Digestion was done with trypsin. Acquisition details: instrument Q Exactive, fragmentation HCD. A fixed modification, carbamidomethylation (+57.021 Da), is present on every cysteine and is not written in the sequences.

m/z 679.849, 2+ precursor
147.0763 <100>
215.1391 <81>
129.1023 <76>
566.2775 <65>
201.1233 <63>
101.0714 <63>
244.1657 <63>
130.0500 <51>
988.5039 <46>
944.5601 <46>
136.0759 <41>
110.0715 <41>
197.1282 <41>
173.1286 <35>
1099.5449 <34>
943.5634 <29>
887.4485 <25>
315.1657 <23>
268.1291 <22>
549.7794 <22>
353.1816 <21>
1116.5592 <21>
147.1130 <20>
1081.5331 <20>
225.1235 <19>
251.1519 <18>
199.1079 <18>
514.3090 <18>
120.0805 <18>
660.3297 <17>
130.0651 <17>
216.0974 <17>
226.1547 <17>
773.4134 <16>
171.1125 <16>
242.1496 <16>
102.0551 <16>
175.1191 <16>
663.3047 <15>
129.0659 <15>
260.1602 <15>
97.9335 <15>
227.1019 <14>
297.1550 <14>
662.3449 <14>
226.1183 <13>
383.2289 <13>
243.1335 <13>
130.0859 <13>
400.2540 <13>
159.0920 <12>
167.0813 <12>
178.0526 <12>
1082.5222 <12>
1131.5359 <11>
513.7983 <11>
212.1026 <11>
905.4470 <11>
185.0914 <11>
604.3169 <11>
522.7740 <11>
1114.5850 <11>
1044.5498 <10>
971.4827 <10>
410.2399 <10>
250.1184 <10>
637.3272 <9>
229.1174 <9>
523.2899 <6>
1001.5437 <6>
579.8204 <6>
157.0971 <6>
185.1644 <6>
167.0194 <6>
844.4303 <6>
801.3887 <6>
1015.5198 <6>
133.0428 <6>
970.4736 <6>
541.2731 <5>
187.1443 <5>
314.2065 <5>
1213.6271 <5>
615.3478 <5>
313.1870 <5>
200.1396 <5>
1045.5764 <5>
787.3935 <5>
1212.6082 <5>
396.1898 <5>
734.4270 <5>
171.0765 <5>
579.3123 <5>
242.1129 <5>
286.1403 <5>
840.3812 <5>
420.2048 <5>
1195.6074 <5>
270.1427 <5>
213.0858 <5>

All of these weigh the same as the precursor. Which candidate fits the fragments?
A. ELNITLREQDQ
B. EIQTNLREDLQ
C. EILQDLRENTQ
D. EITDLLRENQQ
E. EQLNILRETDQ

Select B (EIQTNLREDLQ). A count of matched b and y ions gives 4 for A, 9 for B, 4 for C, 6 for D and 3 for E.

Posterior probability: 99%
What each peak is: 101.0714 is immonium Q | 102.0551 is a1 | 129.0659 is y1-H2O | 130.0500 is y1-NH3 | 147.0763 is y1 | 215.1391 is a2 | 225.1235 is b2-H2O | 242.1496 is y2-H2O | 243.1335 is b2 | 260.1602 is y2 | 353.1816 is b3-H2O | 549.7794 is y9-H2O++ | 660.3297 is y5 | 773.4134 is y6 | 887.4485 is y7 | 971.4827 is y8-NH3 | 988.5039 is y8 | 1081.5331 is b9-H2O | 1099.5449 is b9 | 1116.5592 is y9